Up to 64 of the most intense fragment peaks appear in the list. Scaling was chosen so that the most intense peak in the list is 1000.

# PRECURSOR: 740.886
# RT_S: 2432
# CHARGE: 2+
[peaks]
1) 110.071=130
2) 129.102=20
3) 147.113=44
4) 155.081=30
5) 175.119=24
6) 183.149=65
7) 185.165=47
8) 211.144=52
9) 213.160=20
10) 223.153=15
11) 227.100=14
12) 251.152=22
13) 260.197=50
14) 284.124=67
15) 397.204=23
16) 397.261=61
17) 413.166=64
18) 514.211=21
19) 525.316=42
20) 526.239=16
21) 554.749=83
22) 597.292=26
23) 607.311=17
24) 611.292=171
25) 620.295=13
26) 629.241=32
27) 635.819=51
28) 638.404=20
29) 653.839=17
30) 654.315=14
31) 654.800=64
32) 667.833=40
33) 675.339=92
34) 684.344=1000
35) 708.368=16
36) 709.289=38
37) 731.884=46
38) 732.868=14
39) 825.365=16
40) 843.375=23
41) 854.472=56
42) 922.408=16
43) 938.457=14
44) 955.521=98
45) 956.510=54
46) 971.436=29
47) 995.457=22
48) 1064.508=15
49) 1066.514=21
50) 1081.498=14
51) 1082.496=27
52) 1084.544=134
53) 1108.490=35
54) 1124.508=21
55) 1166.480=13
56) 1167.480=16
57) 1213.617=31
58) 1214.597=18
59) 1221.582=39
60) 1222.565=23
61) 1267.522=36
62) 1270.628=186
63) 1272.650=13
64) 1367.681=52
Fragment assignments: 147.113 [y1 +K]; 260.197 [y2 +I]; 397.261 [y3 +H]; 525.316 [y4 +Q]; 638.404 [y5 +I]; 854.472 [y7 +DT]; 955.521 [y8 +T]; 1213.617 [y10 +EE]; 607.311 [y10++]; 1270.628 [y11 +G]; 635.819 [y11++]; 1367.681 [y12 +P]; 684.344 [y12++]; 211.144 [b2 +IP]; 397.204 [b4 +GE]; 843.375 [b8]; 1221.582 [b11 +IQH]; 611.292 [b11++]; 667.833 [b12++ +I]; 129.102 [y1-H2O]; 675.339 [y12-H2O++]; 825.365 [b8-H2O]; 938.457 [b9-H2O]; 1066.514 [b10-H2O]; 183.149 [a2]; 731.884 [precursor-H2O++]; 155.081 [PG internal]; 223.153 [HI-CO internal]; 251.152 [HI internal]; 284.124 [PGE internal]; 413.166 [PGEE internal]; 514.211 [PGEET internal]; 629.241 [PGEETD internal]; 110.071 [H immonium]
Best match: IPGEETDTIQHIK, probability 0.99
Calculated monoisotopic mass: 1479.7569 Da
Intensity explained: 75%
Backbone bonds with an ion: 11 of 12
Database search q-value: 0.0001
Protein's organism: Rattus norvegicus
Measured neutral mass: 1479.757 Da
Order taken from the database: D7-T8

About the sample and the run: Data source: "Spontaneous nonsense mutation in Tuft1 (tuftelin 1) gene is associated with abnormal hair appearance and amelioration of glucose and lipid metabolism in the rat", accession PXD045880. The material is from Rattus norvegicus. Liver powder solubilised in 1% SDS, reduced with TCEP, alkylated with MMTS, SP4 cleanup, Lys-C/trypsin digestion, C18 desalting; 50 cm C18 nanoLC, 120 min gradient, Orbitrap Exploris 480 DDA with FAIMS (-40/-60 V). Sample details: strain: BXH6 recombinant inbred; material: liver; genotype: Tuft1 nonsense mutant. Enzyme used for proteolysis: trypsin. MS2 spectra: HCD, acquired on Orbitrap Exploris 480.